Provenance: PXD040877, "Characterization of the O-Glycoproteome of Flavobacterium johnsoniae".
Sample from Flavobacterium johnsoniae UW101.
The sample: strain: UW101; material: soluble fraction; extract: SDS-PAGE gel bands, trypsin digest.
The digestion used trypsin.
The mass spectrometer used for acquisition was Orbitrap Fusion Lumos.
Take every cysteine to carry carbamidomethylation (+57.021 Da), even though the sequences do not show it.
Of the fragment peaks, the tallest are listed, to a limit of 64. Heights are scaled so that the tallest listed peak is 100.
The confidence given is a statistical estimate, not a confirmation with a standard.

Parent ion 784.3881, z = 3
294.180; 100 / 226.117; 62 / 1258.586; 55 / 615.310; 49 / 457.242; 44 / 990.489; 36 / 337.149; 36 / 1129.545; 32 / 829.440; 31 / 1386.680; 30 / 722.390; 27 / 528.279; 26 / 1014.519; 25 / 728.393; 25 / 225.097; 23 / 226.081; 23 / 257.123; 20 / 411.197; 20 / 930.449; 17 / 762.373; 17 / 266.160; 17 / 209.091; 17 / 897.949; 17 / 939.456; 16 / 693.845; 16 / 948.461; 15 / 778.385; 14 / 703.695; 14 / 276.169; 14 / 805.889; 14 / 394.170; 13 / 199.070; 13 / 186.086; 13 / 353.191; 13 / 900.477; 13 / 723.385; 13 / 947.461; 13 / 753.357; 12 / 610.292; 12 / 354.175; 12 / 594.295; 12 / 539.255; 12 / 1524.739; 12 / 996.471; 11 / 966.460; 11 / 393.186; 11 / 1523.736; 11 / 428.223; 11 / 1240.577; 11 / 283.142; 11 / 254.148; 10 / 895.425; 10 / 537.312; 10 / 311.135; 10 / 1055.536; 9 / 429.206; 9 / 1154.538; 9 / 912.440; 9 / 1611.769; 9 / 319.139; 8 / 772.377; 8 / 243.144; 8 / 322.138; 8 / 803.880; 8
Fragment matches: 294.180 -> y2 +FK, 457.242 -> y3 +Y, 528.279 -> y4 +A, 615.310 -> y5 +S, 728.393 -> y6 +L, 829.440 -> y7 +T, 900.477 -> y8 +A, 1014.519 -> y9 +N, 1129.545 -> y10 +D, 1258.586 -> y11 +E, 1386.680 -> y12 +K, 693.845 -> y12 2+, 1523.736 -> y13 +H, 762.373 -> y13 2+, 805.889 -> y14 2+ +S, 897.949 -> y16 2+ +AI, 990.489 -> y18 2+ +GQ, 429.206 -> b4, 912.440 -> b17 2+, 276.169 -> y2-H2O, 1240.577 -> y11-H2O, 226.081 -> b2-H2O, 354.175 -> b3-H2O, 411.197 -> b4-H2O, 539.255 -> b5-H2O, 610.292 -> b6-H2O, 947.461 -> b9-H2O, 778.385 -> parent-H2O 3+, 186.086 -> internal GQ, 225.097 -> internal SH, 243.144 -> internal NK, 257.123 -> internal GQA, 266.160 -> internal HK, 283.142 -> internal YF-CO, 311.135 -> internal YF, 322.138 -> internal SAY, 353.191 -> internal SHK, 428.223 -> internal NKGQ, 948.461 -> b9-H2O isotope, 1524.739 -> y13 isotope
Possible peptides: {"ENKGQAISHKEDNATLSAYFK": "secure"}
PTMs: none
Formula: C102H159N29O35
Cleavages seen: 16 of 20
Source protein: Uncharacterized protein (Fjoh_2533, A5FGV6)
Measured neutral mass: 2350.142 Da
Residues the ladder does not order: E1-K3, A6-I7, F20-K21